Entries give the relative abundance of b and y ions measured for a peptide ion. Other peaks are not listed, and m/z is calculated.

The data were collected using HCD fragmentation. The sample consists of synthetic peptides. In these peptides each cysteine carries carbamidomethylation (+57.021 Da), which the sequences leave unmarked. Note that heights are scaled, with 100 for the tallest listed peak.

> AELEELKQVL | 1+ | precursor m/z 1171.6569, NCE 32
132.102 5 y1
201.087 22 b2
314.171 29 b3
443.214 44 b4
487.324 41 y4
572.256 84 b5
600.408 7 y5
685.340 53 b6
813.435 8 b7
941.494 100 b8
1040.562 64 b9

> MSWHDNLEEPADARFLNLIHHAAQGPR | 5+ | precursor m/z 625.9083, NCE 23
219.080 3 b2
329.126 1 b5^2
329.193 1 y3
367.209 1 y10^3
368.696 3 y7^2
386.148 2 b6^2
437.226 4 y8^2
442.690 5 b7^2
457.252 1 y4
507.211 13 b8^2
528.289 1 y5
542.218 1 b4
543.974 1 y14^3
550.310 1 y10^2
567.653 17 y15^3
571.732 13 b9^2
599.326 3 y6
605.996 4 y16^3
607.331 1 y11^2
629.675 6 y17^3
657.245 1 b5
662.026 100 y18^3
705.040 36 y19^3
713.291 1 b12^2
736.385 4 y7
737.407 1 y13^2
748.054 21 y20^3
771.288 6 b6
785.749 2 y21^3
823.763 1 y22^3
862.105 1 y23^3
873.444 1 y8
884.372 6 b7
1013.415 5 b8
1142.457 6 b9

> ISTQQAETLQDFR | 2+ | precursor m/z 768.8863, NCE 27
175.119 14 y1
201.123 23 b2
302.171 3 b3
322.187 78 y2
390.206 1 y6^2
430.230 15 b4
437.214 36 y3
454.727 1 y7^2
490.246 1 y8^2
554.275 7 y9^2
558.288 19 b5
565.273 48 y4
618.304 13 y10^2
629.325 11 b6
668.828 19 y11^2
678.357 33 y5
712.344 6 y12^2
758.368 5 b7
779.405 59 y6
859.416 3 b8
908.447 65 y7
972.500 3 b9
979.484 100 y8
1100.558 1 b10
1107.543 70 y9
1215.585 2 b11
1235.601 12 y10
1336.649 7 y11
1362.654 1 b12
1423.681 6 y12

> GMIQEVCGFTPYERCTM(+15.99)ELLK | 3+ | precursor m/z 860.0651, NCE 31
147.113 41 y1
189.069 47 b2
260.197 41 y2
302.153 38 b3
373.281 21 y3
430.212 11 b4
502.324 10 y4
559.254 22 b5
658.323 14 b6
728.352 40 y11^2
778.876 23 y12^2
852.410 17 y13^2
880.921 69 y14^2
960.936 100 y15^2
1010.470 72 y16^2
1074.992 58 y17^2
1123.491 8 b10
1139.021 35 y18^2
1195.563 13 y19^2
1195.581 13 y9
1455.697 13 y11

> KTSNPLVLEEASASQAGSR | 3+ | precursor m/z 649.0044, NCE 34
175.119 90 y1
319.172 24 y3
321.184 23 b6^2
370.719 10 b7^2
390.210 34 y4
427.261 9 b8^2
431.225 26 b4
518.268 20 y5
605.300 100 y6
641.362 30 b6
676.337 55 y7
740.430 87 b7
763.369 93 y8
834.406 59 y9
853.514 31 b8
963.449 33 y10
982.557 25 b9
1092.492 23 y11

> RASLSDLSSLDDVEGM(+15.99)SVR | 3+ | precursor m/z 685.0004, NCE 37
158.092 1 b3^2
175.119 11 y1
228.146 1 b2
274.187 4 y2
283.142 1 y5^2
315.178 2 b3
361.219 6 y3
372.206 2 b7^2
397.197 1 y7^2
415.722 3 b8^2
428.262 5 b4
508.255 2 y4
515.294 5 b5
565.276 19 y5
630.321 100 b6
694.319 24 y6
743.405 16 b7
793.387 6 y7
830.437 12 b8
908.414 7 y8
917.469 16 b9
1023.441 11 y9
1030.553 2 b10
1136.525 1 y10
1145.580 3 b11
1223.557 1 y11
1260.607 12 b12

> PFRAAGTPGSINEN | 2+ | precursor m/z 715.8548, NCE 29
133.061 10 y1
245.128 2 b2
262.103 11 y2
376.146 24 y3
401.230 7 b3
428.227 5 b9^2
471.743 24 b10^2
472.267 8 b4
489.230 5 y4
528.285 7 b11^2
543.304 14 b5
585.307 23 b12^2
600.325 11 b6
633.284 2 y6
649.828 37 b13^2
701.373 100 b7
730.337 60 y7
798.426 2 b8
831.384 2 y8
855.447 16 b9
888.406 3 y9
942.479 35 b10
1055.563 54 b11
1169.606 27 b12
1186.581 3 y12
1298.649 5 b13

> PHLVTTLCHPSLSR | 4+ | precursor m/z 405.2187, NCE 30
175.119 19 y1
235.119 79 b2
262.151 3 y2
274.663 3 b5^2
280.164 22 y5^2
348.203 23 b3
348.693 15 y6^2
375.235 7 y3
428.708 24 y7^2
447.271 16 b4
462.267 23 y4
485.250 15 y8^2
535.774 13 y9^2
559.320 100 y5
622.316 10 b11^2
696.379 21 y6
856.409 11 y7

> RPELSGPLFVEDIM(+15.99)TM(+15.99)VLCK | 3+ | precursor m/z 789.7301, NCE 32
147.113 23 y1
307.143 40 y2
369.201 24 b7^2
383.204 2 b3
420.228 22 y3
425.743 11 b8^2
496.288 3 b4
499.277 34 b9^2
519.296 12 y4
548.811 14 b10^2
640.341 37 b6
666.331 15 y5
670.846 8 b12^2
767.379 32 y6
850.478 100 b8
914.414 35 y7
997.547 87 b9
1027.498 11 y8
1096.615 21 b10
1142.525 17 y9
1225.658 8 b11
1271.568 22 y10
1340.684 18 b12
1370.636 4 y11

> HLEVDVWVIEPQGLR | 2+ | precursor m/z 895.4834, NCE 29
175.119 15 y1
251.150 100 b2
288.203 3 y2
345.224 3 y3
380.193 34 b3
479.261 28 b4
570.336 62 y5
594.288 44 b5
693.357 34 b6
699.378 30 y6
812.462 44 y7
879.436 21 b7
911.531 43 y8
978.504 22 b8
1091.588 12 b9
1097.610 83 y9
1196.679 50 y10
1220.631 9 b10
1311.706 56 y11
1410.774 40 y12
1539.817 87 y13
1652.901 19 y14

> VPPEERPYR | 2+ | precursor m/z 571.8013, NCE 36
175.119 11 y1
197.128 8 b2
296.172 3 y4^2
360.693 13 y5^2
425.214 1 y6^2
435.235 8 y3
473.741 19 y7^2
522.267 100 y8^2
591.336 5 y4
708.367 1 b6
720.379 3 y5
849.421 1 y6
946.474 26 y7
968.484 2 b8
1043.527 2 y8

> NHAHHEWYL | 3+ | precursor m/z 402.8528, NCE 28
132.102 86 y1
252.109 48 b2
295.165 8 y2
299.136 24 b5^2
323.146 18 b3
363.657 100 b6^2
442.706 52 y6^2
456.697 67 b7^2
460.205 31 b4
538.228 17 b8^2
597.264 14 b5
726.307 59 b6
912.386 14 b7